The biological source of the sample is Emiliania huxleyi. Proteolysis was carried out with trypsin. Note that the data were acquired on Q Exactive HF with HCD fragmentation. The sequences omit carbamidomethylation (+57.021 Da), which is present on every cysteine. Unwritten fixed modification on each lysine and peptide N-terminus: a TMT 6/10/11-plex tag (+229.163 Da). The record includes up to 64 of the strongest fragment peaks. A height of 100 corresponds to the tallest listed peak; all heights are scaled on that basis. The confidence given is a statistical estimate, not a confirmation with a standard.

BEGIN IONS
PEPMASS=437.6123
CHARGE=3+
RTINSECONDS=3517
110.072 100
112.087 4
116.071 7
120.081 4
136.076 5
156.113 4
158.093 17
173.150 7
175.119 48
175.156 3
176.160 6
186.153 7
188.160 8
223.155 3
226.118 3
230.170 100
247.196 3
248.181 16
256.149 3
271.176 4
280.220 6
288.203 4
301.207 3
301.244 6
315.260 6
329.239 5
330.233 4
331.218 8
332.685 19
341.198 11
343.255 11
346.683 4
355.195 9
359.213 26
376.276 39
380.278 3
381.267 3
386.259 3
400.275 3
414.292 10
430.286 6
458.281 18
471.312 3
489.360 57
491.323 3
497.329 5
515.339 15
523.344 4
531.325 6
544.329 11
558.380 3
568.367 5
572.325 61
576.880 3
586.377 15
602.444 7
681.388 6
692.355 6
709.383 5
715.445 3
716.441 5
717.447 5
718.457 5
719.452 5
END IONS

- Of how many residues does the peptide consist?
  7 residues in total.

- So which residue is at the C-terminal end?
  Lysine, written K.

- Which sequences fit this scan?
  EVNHILK
Assignment confidence: 95%
Other possibilities: none found

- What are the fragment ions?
  Imm-H at 110.072, tag ion at 230.170, a1 at 331.218, b4-NH3^2 at 346.683, b4^2 at 355.195, b1 at 359.213, y1 at 376.276, a2 at 430.286, b2 at 458.281, y2 at 489.360, a3 at 544.329, b3 at 572.325, y3 at 602.444, a4 at 681.388, b4-NH3 at 692.355, b4 at 709.383

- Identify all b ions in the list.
  b1, b2, b3 and b4.

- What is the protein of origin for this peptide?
  Glycerol-3-phosphate dehydrogenase NAD-dependent N-terminal domain-containing protein (EMIHUDRAFT_458800, R1EE38), residues 325 to 331 (shared; other genes: 1).

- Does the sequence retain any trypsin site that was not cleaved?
  Zero.